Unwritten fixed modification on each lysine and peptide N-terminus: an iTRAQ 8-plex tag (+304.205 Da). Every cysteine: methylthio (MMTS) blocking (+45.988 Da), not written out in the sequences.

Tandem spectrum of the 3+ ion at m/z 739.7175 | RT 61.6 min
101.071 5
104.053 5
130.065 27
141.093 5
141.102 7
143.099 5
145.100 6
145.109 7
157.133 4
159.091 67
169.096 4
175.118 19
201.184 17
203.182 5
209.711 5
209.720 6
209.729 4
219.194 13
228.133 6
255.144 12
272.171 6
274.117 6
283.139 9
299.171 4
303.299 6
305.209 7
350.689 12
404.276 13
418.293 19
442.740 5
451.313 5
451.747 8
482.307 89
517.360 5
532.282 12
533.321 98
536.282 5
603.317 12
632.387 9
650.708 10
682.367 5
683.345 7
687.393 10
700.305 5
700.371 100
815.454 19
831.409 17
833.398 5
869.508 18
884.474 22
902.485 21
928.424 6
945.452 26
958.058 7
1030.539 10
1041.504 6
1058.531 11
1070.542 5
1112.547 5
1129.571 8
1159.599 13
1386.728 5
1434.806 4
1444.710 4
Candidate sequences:
#1 LDPGQSWALNMPAGTAGAR - 0.99
Modified residues: only the fixed ones
Cleavages seen: 13 of 18
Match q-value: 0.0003
Residues the ladder does not order: P3-G4, G14-A18
Peak identities: 101.07 is imm. Q; 104.05 is imm. M; 141.10 is internal-PA-CO; 159.09 is imm. W; 169.10 is internal-PA; 175.12 is y1; 228.13 is internal-LN; 274.12 is internal-SW; 283.14 is internal-PGQ; 299.17 is internal-ALN; 305.21 is whole tag; 350.69 is y8(2+); 418.29 is b1; 532.28 is y6; 533.32 is b2; 603.32 is y7; 682.37 is y8-H2O; 683.35 is y8-NH3; 687.39 is b4; 700.37 is y8; 815.45 is b5; 831.41 is y9; 884.47 is b6-H2O; 902.49 is b6; 928.42 is y10-NH3; 945.45 is y10; 1041.50 is y11-NH3; 1058.53 is y11; 1070.54 is b7-H2O; 1112.55 is y12-NH3; 1129.57 is y12; 1159.60 is b8; 1386.73 is b10

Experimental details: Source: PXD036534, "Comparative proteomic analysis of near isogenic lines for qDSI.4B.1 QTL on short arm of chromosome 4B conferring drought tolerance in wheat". The sample material stems from Triticum aestivum. Sample conditions: strain: near-isogenic line pair qDSI.4B.1-8; material: flag leaf; time: 7 days after anthesis; fraction: 8. Digestion was done with trypsin. Spectrometer: Q Exactive HF.